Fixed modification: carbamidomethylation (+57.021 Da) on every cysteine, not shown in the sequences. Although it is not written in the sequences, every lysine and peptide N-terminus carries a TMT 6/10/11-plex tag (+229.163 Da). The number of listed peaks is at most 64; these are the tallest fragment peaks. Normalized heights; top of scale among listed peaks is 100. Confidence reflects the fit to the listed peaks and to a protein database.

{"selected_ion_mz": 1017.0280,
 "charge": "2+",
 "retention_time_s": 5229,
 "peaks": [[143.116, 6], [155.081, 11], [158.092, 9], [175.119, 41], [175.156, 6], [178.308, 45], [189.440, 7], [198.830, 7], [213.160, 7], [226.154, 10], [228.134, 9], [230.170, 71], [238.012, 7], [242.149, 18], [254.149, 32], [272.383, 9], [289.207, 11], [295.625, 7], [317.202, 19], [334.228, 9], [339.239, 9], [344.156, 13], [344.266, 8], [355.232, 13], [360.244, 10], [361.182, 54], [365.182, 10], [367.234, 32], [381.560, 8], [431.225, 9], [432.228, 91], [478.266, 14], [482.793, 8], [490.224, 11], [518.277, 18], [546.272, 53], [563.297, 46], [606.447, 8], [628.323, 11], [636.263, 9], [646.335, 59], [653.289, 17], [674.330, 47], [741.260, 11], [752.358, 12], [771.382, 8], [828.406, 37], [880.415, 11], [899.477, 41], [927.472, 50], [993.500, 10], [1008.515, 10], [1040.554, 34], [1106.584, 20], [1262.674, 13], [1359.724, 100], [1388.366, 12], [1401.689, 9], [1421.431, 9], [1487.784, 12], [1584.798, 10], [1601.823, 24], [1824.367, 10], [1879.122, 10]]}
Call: SDNQPGVLIQVYEGER
Estimated confidence: 0.99
Mods: only the fixed ones
Theoretical neutral mass: 2032.0428 Da
Cleavages seen: 14 of 15
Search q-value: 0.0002
Observed mass: 2032.041 Da
Order taken from the database: G14-E15
Interpreted peaks:
155.081 → int(PG)
158.092 → y1-NH3
175.119 → y1
213.160 → int(VL)
228.134 → int(QV)
230.170 → whole tag
242.149 → int(IQ)
254.149 → int(PGV)
289.207 → a1
317.202 → b1
344.156 → y3-NH3
355.232 → int(LIQ)
361.182 → y3
367.234 → int(PGVL)
432.228 → b2
490.224 → y4
518.277 → a3
546.272 → b3
636.263 → y5-NH3
646.335 → a4
653.289 → y5
674.330 → b4
752.358 → y6
771.382 → b5
828.406 → b6
880.415 → y7
899.477 → a7
927.472 → b7
993.500 → y8
1008.515 → precursor-NH3(2+)
1040.554 → b8
1106.584 → y9
1262.674 → y11
1359.724 → y12
1487.784 → y13
1584.798 → y14-NH3
1601.823 → y14

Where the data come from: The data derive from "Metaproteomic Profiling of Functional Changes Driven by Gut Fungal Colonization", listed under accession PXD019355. The origin of the sample is Mus musculus. Experimental condition: material: jejunal tissue. The digestion used trypsin. Spectra from Orbitrap Fusion Lumos, fragmentation method HCD.